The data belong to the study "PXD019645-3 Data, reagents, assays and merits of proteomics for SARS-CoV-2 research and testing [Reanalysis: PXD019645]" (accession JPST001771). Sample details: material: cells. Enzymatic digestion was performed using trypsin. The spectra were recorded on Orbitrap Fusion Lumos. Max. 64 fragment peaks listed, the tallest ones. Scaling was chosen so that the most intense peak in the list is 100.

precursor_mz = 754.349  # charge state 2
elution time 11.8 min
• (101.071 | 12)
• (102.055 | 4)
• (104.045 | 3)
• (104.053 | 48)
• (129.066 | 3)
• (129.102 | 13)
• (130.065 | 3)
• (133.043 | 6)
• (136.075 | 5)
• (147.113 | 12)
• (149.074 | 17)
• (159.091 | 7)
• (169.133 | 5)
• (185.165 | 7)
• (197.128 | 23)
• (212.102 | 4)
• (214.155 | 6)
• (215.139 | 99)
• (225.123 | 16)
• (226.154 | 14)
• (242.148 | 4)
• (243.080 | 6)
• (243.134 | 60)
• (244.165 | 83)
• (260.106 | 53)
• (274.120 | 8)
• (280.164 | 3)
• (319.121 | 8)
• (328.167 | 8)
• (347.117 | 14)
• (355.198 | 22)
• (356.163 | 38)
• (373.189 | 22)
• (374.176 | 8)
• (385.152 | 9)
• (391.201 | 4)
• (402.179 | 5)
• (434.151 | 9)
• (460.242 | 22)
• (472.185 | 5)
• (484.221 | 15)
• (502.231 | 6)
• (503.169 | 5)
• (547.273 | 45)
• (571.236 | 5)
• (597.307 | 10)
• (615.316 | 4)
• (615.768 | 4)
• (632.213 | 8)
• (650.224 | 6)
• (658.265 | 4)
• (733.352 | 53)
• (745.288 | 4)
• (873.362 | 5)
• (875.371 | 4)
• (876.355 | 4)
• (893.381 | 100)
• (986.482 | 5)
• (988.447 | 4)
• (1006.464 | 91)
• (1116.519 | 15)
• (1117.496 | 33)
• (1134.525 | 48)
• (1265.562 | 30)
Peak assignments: 147.113 y1, 244.165 y2, 460.242 y4, 547.273 y5, 733.352 y6, 893.381 y7, 1006.464 y8, 1134.525 y9, 1265.562 y10, 243.134 b2, 374.176 b3, 502.231 b4, 615.316 b5, 129.102 y1-18, 226.154 y2-18, 355.198 y3-18, 875.371 y7-18, 876.355 y7-17, 988.447 y8-18, 1116.519 y9-18, 225.123 b2-18, 356.163 b3-18, 484.221 b4-18, 597.307 b5-18, 102.055 a1, 215.139 a2, 214.155 internal QL-28, 242.148 internal QL, 260.106 internal MQ, 274.120 internal LC[Carbamidomethyl], 319.121 internal C[Carbamidomethyl]W-28, 347.117 internal C[Carbamidomethyl]W, 373.189 internal LMQ, 402.179 internal QLC[Carbamidomethyl], 434.151 internal C[Carbamidomethyl]WS, 101.071 Q immonium, 104.053 M immonium, 133.043 C(cam) immonium, 159.091 W immonium
Proposed peptide: ELMQLC[Carbamidomethyl]WSSEPK - firm
Mods: carbamidomethylation on C6
Elemental formula: C65H102N16O21S2
Theoretical neutral mass: 1506.6847 Da
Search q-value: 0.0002
Residues whose order the peaks leave open: E1-L2, S9-E10